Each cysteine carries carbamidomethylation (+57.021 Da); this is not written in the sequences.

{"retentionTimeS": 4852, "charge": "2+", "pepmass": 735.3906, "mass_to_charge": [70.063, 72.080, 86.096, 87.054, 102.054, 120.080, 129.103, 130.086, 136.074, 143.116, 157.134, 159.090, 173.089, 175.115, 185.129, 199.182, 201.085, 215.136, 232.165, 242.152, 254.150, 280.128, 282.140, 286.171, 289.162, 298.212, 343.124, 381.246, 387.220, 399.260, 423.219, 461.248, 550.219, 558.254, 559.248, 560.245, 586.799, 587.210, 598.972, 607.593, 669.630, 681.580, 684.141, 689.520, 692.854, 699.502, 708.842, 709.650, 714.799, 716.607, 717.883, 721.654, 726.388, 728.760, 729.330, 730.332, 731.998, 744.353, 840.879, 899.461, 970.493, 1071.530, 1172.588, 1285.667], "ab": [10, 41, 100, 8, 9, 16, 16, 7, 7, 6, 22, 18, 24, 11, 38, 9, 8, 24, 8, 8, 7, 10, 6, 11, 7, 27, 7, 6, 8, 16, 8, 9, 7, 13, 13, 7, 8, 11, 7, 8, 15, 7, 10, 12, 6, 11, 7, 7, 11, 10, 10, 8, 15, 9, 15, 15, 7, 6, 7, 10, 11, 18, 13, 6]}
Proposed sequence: LALTTAEYLAFEK
Conf.: 90%
Mods: none; Precursor mass error: -10.0 ppm; Matched intensity: 43%; Cleavages seen: 6 of 12; Measured neutral mass: 1468.767 Da
Assigned peaks: {"Imm-L/I": 86.096, "Imm-E": 102.054, "Imm-F": 120.080, "y1-H2O": 129.103, "y1-NH3": 130.086, "Imm-Y": 136.074, "a2": 157.134, "b2": 185.129, "b3": 298.212, "b4-H2O": 381.246, "b4": 399.260, "y3": 423.219, "y10^2+": 586.799, "precursor-H2O^2+": 726.388, "y7": 899.461, "y8": 970.493, "y9": 1071.530, "y10": 1172.588, "y11": 1285.667}

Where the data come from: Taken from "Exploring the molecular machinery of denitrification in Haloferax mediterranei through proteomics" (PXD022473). Species of origin: Haloferax mediterranei ATCC 33500. The study characterises the membrane proteome of the haloarchaeon Haloferax mediterranei grown anaerobically with nitrate (denitrifying conditions). Membranes were solubilised with Triton X-100 into micelles, which were enriched for denitrification enzymes by two anion-exchange chromatography steps, and the crude extract and eluates were analysed by LC-MS/MS. Recorded for this sample: strain: R-4 (ATCC 33500); material: membrane fraction (detergent micelles); genotype: wild type; treatment: anaerobic with 50 mM nitrate (denitrifying); time: 6 days anaerobic incubation; medium: 20% salt water with 0.5% yeast extract; extract: Triton X-100 solubilised membrane proteins; method: reversed-phase peptide LC, positive ESI QTOF, Auto MS/MS. Protease: trypsin. Precursors were fragmented using CID.